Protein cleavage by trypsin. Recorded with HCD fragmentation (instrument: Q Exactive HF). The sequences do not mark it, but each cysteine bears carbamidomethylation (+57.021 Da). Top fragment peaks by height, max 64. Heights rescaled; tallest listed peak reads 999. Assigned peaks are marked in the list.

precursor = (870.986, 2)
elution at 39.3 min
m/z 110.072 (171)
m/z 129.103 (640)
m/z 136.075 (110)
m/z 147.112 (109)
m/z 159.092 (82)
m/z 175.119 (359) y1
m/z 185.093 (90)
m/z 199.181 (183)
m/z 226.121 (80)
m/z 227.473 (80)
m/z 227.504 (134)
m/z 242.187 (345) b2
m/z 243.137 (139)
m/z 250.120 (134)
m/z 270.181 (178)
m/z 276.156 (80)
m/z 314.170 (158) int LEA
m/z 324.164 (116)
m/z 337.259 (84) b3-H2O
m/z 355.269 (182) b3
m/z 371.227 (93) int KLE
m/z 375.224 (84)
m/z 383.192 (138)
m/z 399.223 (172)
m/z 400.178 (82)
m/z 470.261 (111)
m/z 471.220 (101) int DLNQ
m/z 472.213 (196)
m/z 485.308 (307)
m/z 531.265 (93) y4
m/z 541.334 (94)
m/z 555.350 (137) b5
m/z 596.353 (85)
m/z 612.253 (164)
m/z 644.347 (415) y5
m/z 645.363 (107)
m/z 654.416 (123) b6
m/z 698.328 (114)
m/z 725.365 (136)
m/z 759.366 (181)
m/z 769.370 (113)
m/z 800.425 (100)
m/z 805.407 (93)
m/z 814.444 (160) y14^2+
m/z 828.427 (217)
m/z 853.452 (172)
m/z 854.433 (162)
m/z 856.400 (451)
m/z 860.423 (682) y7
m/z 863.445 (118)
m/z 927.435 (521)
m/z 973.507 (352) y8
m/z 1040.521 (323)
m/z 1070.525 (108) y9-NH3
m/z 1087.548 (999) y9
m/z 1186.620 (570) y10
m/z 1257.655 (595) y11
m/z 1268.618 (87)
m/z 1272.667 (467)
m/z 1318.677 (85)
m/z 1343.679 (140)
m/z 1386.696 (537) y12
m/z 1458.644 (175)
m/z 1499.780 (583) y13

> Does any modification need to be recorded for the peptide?
No modification to report.

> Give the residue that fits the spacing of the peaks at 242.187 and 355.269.
The interval measures 113.082 and matches leucine or isoleucine (L/I), residue mass 113.084.

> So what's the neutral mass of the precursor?
The expression (m/z − 1.00728) × 2 evaluates to 1739.957 Da.

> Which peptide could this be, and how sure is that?
LKLEAVNITDLNQNR
ID confidence: 0.99
Next best: none in contention

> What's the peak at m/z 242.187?
The peak at m/z 242.187 is b2: the first 2 residues (LK), charge 1+.

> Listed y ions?
y1, y4, y5, y7, y8, y9, y10, y11, y12, y13 and y14.

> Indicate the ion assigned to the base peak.
m/z 1087.548: y9, the last 9 residues (NITDLNQNR), charge 1+.

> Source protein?
Interleukin-1 receptor antagonist protein (IL1RN, O77482), residues 101 to 115.